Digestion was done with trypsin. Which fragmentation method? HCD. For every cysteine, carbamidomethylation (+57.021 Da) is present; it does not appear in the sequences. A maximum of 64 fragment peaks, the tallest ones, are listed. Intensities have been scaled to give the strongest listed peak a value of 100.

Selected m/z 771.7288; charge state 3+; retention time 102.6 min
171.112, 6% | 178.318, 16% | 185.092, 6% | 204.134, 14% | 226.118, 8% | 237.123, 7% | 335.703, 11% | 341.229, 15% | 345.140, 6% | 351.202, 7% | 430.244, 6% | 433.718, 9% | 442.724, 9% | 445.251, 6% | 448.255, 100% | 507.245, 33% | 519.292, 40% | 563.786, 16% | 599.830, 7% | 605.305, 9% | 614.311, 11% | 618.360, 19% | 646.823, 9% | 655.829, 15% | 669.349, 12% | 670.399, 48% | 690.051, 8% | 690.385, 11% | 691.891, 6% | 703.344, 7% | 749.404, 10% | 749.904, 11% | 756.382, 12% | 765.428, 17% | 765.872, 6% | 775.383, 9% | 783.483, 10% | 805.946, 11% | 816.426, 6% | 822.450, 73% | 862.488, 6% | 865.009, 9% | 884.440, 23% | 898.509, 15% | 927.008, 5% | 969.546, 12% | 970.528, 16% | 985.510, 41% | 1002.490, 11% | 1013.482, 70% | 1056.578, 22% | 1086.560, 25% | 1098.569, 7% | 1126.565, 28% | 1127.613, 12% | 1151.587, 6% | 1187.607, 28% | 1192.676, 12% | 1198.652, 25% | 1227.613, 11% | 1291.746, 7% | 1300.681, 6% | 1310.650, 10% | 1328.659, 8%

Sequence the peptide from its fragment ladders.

Precursor: m/z 771.7288; charge: 3+; neutral mass: 2312.165 Da.

From a start of water plus a proton (19.018), the y ions read from the C-terminal end:
y2 204.134: +185.116 = perhaps G + K (order unknown)
y3 351.202: +147.068 = F
y4 448.255: +97.053 = P
y5 519.292: +71.037 = A
y6 618.360: +99.068 = V
y7 765.428: +147.068 = F
y8 822.450: +57.022 = G
y9 985.510: +163.060 = Y
y10 1086.560: +101.050 = T
y11 1187.607: +101.047 = T
y12 1300.681: +113.074 = L/I
The last y ion falls 1012.49 short of MH+, which corresponds to unidentified residues

b series, reading in from the N-terminus, initial value a proton (1.007):
b? 341.229: +340.222 = unidentified residues
b? 669.349: +328.120 = unidentified residues
b? 756.382: +87.033 = S
b? 884.440: +128.058 = Q
b? 1013.482: +129.042 = E
b? 1126.565: +113.083 = L/I
b? 1227.613: +101.048 = T
b? 1328.659: +101.046 = T

Together the steps give (340.222 Da)(328.120 Da)SQELTTYGFVAPF(185.116 Da), with each open stretch written as its mass. L is written for L/I.

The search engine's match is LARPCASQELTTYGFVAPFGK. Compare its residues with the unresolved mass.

Gap 340.222 -> LAR (340.222)
Gap 328.120 -> PC(cam)A (328.121)
Gap 185.116 -> GK (185.116)
The whole peptide comes to 2312.162 Da, against 2312.165 measured.

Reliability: very high, 99%
Assignments: {"internal VA": 171.112, "y2": 204.134, "b3": 341.229, "internal SQE": 345.140, "y3": 351.202, "y4-H2O": 430.244, "b8-H2O²⁺": 433.718, "b8²⁺": 442.724, "y4": 448.255, "b9²⁺": 507.245, "y5": 519.292, "b10²⁺": 563.786, "b11-H2O²⁺": 605.305, "b11²⁺": 614.311, "y6": 618.360, "b12-H2O²⁺": 655.829, "b6": 669.349, "b7": 756.382, "y7": 765.428, "b14-H2O²⁺": 765.872, "y8": 822.450, "b8": 884.440, "y9": 985.510, "b9": 1013.482, "y10": 1086.560, "a10": 1098.569, "b10": 1126.565, "y11": 1187.607, "b11": 1227.613, "y12": 1300.681, "b12-H2O": 1310.650, "b12": 1328.659}